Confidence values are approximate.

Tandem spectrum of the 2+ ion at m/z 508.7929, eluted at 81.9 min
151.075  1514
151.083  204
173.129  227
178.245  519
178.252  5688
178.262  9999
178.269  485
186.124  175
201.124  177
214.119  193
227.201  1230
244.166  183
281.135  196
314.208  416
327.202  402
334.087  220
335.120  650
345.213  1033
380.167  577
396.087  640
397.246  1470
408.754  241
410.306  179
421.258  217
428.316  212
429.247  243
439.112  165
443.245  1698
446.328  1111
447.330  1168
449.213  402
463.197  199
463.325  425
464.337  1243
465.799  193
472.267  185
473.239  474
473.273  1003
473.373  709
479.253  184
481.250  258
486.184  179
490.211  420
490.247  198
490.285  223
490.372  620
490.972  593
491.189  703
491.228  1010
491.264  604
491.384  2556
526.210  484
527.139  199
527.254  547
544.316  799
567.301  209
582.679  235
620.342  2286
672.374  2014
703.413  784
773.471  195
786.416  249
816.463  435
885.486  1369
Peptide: SLPVFQNVL (prob. 99%)
Precursor mass error: +1.0 ppm
Source protein: Mediator of RNA polymerase II transcription subunit 12-like protein (MED12L, Q86YW9)
Position in protein: 565-573
Protein's organism: Homo sapiens
Marked peaks: 345.213 y3, 473.273 y4, 620.342 y5, 816.463 y7, 201.124 b2, 397.246 b4, 544.316 b5, 672.374 b6, 786.416 b7, 885.486 b8, 327.202 y3-H2O, 173.129 a2

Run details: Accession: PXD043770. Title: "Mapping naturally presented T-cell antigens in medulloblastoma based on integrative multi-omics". Species of origin: Homo sapiens. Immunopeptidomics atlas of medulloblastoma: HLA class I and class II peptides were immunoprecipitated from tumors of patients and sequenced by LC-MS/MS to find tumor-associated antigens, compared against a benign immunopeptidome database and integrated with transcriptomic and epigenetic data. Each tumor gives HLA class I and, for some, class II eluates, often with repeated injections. Experimental condition: material: brain tumor tissue; clinical group: medulloblastoma; extract: HLA class I immunoprecipitation (W6/32). No digest: the peptides were measured without adding a protease. MS2 spectra: CID, acquired on Orbitrap Fusion Lumos.